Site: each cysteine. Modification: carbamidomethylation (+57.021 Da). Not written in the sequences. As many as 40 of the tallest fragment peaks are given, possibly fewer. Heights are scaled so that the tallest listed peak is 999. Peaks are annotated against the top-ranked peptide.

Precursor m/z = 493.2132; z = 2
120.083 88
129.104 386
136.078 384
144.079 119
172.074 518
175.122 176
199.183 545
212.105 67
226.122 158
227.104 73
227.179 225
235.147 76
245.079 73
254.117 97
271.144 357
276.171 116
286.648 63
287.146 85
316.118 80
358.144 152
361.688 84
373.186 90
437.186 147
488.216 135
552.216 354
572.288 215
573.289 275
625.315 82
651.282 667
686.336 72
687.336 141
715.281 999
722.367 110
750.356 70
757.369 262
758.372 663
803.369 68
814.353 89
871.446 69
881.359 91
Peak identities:
175.122 y1 +R
437.186 y3 +M[+15.9949]D
552.216 y4 +D
715.281 y5 +Y
358.144 y5^2
814.353 y6 +V
172.074 b2 +NG
271.144 b3 +V
373.186 y3-64
488.216 y4-64
651.282 y5-64
750.356 y6-64
254.117 b3-17
144.079 a2
136.078 imm(Y)
Rank 1: NGVYDM[+15.9949]DR [0.99]
Chemical formula: C39H60N12O16S
Bonds covered: 5 of 7
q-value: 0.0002
Source protein: Formate acetyltransferase (pflB, A0AAW8RFT6)
Taxon: Carnobacterium divergens
Measured neutral mass: 984.412 Da

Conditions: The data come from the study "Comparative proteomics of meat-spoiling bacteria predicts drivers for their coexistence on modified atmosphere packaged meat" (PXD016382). The sample: material: bacterial cells; medium: meat simulation medium; time: exponential growth phase. The proteins underwent trypsin digestion. The spectra come from Q Exactive HF-X, and fragmentation was by HCD.